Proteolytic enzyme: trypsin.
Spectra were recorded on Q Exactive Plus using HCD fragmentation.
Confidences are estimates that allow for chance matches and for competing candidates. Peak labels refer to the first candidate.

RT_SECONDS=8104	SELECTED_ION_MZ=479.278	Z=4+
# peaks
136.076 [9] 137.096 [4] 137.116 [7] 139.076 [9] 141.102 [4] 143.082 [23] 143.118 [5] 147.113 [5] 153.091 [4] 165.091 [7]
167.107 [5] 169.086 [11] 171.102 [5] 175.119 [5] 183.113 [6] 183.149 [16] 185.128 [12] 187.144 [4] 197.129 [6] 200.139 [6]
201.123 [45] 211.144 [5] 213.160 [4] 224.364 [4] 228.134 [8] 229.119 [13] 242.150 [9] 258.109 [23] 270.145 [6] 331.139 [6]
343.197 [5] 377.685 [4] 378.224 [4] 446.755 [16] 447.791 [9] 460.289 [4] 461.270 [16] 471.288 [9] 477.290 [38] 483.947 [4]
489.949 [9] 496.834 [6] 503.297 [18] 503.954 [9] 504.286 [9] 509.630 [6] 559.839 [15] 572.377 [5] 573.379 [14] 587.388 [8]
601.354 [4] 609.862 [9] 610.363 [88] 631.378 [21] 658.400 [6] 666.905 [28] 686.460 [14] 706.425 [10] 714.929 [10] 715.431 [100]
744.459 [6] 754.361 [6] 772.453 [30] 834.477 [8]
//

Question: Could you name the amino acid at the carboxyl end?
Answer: Arginine, symbol R.

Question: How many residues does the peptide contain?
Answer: Residues: 17.

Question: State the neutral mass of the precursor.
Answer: Computed: 1913.083 Da. Method: (m/z − 1.00728) × 4.

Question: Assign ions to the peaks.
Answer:
136.076  Y immonium
143.082  b2+
183.149  internal PL-CO
185.128  y1+
200.139  internal LN-CO
201.123  internal DL-CO
211.144  internal PL
228.134  internal LN
229.119  internal DL
242.150  internal AVA
258.109  b3+
378.224  y6++
446.755  y7++
477.290  y12+++
503.297  y8++
559.839  y9++
601.354  y10-H2O++
610.363  y10++
666.905  y11++
706.425  y12-H2O++
715.431  y12++
772.453  y13++

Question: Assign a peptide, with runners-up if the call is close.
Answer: AADLNPLTLLHAVAYR[Label:13C(6)15N(4)]R[Label:13C(6)15N(4)], 99%